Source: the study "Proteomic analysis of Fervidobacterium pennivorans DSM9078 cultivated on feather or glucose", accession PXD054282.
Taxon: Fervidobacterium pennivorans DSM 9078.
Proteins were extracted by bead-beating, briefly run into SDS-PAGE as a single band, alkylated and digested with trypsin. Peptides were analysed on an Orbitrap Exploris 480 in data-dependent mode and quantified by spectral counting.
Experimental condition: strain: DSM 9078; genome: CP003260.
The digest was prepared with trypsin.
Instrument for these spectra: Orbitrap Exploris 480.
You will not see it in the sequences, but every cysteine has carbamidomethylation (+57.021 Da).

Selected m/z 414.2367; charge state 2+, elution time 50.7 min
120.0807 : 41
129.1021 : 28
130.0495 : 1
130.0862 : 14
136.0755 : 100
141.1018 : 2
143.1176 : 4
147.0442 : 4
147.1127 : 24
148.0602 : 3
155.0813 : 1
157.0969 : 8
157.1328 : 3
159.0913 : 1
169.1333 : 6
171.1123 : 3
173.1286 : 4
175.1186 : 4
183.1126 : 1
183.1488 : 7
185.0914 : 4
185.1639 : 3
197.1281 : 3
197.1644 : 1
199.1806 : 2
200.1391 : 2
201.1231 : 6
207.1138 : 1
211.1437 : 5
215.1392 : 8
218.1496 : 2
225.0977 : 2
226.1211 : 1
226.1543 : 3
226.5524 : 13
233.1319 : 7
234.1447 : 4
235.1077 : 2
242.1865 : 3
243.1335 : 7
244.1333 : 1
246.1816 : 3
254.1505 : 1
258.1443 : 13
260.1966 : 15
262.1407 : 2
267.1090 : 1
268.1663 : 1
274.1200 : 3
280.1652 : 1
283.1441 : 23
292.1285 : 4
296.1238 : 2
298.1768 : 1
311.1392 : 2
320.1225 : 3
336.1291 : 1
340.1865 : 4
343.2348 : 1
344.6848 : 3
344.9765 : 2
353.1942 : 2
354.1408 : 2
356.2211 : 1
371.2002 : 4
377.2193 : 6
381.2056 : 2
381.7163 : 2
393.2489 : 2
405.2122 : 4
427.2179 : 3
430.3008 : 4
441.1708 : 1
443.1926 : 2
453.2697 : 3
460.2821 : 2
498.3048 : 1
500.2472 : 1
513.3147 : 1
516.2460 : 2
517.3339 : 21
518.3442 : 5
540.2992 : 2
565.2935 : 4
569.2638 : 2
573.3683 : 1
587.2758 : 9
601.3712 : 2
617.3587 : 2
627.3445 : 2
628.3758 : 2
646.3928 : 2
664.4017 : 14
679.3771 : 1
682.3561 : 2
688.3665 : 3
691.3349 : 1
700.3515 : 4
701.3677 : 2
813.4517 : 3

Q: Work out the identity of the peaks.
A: 147.1127 = y1; 260.1966 = y2; 430.3008 = y4; 517.3339 = y5; 664.4017 = y6; 311.1392 = b2; 129.1021 = y1-H2O; 130.0862 = y1-NH3; 242.1865 = y2-H2O; 646.3928 = y6-H2O; 283.1441 = a2; 143.1176 = internal GI-CO; 171.1123 = internal GI; 207.1138 = internal FS-CO; 235.1077 = internal FS; 258.1443 = internal SGI; 274.1200 = internal FSG-H2O; 292.1285 = internal FSG; 405.2122 = internal FSGI; 120.0807 = imm(F); 136.0755 = imm(Y)

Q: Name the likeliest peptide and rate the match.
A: {"YFSGIIK": 0.85, "YFSGILK": 0.10}
Leucine and isoleucine cannot be told apart here.
Likely also present: SPLELLSEHSK (3+, m/z 413.89): 185.0914 = b2; 234.1447 = y2; 298.1768 = b3; 371.2002 = y3; 427.2179 = b4; 500.2472 = y4; 540.2992 = b5; 587.2758 = y5